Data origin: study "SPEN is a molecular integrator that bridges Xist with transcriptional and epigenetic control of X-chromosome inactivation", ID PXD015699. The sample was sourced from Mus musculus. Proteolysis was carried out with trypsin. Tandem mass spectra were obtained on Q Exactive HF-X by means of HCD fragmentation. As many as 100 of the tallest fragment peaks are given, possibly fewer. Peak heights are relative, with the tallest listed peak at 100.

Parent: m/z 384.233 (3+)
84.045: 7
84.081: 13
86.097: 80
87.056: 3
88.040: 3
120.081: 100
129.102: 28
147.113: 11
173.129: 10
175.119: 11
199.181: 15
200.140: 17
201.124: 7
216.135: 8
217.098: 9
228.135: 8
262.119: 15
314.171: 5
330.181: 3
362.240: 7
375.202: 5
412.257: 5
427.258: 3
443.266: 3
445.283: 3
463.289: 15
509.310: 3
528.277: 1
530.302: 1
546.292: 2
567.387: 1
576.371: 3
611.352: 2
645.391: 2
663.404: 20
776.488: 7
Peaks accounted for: y1 +K 147.113 | y3 +SK 362.240 | y4 +T 463.289 | y5 +L 576.371 | y6 +S 663.404 | y7 +I 776.488 | b2 +FN 262.119 | b3 +L 375.202 | y1-H2O 129.102 | y6-H2O 645.391 | IS-CO internal 173.129 | NL-CO internal 200.140 | IS internal 201.124 | SK internal 216.135 | NL internal 228.135 | imm(K-NH3) 84.081 | imm(L/I) 86.097 | imm(N) 87.056 | imm(F) 120.081
ID: FNLISLTSKK
Conf.: 99%
Modifications: none
Molecular formula: C53H91N13O15
Theoretical neutral mass: 1149.6758 Da
Matched intensity: 82%
Protein: Signal-induced proliferation-associated 1-like protein 3 (Sipa1l3, G3X9J0)
Position in protein: 838-847
Protein's organism: Mus musculus
Observed mass: 1149.677 Da